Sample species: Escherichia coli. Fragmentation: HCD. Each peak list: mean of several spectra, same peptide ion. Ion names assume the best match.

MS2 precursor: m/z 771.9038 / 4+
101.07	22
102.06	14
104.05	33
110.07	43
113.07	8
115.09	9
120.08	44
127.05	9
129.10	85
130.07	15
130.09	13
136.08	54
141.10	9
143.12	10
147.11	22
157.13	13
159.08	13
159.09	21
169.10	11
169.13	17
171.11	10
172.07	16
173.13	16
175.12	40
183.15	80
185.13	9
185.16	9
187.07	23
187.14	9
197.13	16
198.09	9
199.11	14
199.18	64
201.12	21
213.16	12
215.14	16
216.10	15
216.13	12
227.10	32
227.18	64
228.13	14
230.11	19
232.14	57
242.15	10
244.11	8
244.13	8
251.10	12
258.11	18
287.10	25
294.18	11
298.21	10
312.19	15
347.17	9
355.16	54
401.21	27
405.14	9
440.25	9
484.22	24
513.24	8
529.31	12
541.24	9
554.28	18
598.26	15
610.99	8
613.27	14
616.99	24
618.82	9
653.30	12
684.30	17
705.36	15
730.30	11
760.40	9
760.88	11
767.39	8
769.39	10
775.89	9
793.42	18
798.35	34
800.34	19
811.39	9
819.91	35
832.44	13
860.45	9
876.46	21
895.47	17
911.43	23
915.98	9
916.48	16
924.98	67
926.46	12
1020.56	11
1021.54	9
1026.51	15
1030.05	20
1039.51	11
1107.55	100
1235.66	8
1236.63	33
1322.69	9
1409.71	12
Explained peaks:
101.07 Imm-Q
102.06 Imm-E
104.05 Imm-M
110.07 Imm-H
141.10 int(AP-CO)
157.13 int(LA-CO)
159.09 Imm-W
169.10 int(AP)
169.13 int(PV-CO)
175.12 y1
185.13 int(LA)
185.16 int(VI-CO)
187.14 int(LT-CO)
197.13 int(PV)
198.09 int(QS-H2O)
199.11 int(PE-CO)
199.18 a2
213.16 int(VI)
215.14 int(LT)
216.10 int(QS)
216.13 int(SK)
227.10 int(PE)
227.18 b2
228.13 int(IN)
230.11 int(TQ)
232.14 y2
244.11 int(WG)
258.11 int(EQ)
294.18 int(PLT-H2O)
298.21 b3
312.19 int(PLT)
347.17 y3
355.16 int(PEQ)
440.25 int(PLTQ)
484.22 y4
541.24 int(PEQW)
554.28 y10 2+
598.26 int(PEQWG)
613.27 y5
616.99 y17 3+
684.30 y6
705.36 y13 2+
760.88 y14-NH3 2+
769.39 y14 2+
798.35 y7
811.39 y15-NH3 2+
819.91 y15 2+
876.46 y16 2+
895.47 b8
911.43 y8
915.98 y17-H2O 2+
916.48 y17-NH3 2+
924.98 y17 2+
1021.54 y19-NH3 2+
1026.51 b9
1030.05 y19 2+
1107.55 y10
1235.66 y11
1322.69 y12
1409.71 y13
Candidates:
1) LLAPEQWGMPLPLTQSSKPVINAEHDGR 0.99
Intensity explained: 63%
Backbone bonds with an ion: 20 of 27
Protein: Cyclic di-GMP binding protein BcsE (bcsE, P37657)
Protein positions: 476-503
Organism: Escherichia coli
Order not fixed by the main ion series: P4-G8, P10-L11, P19-V20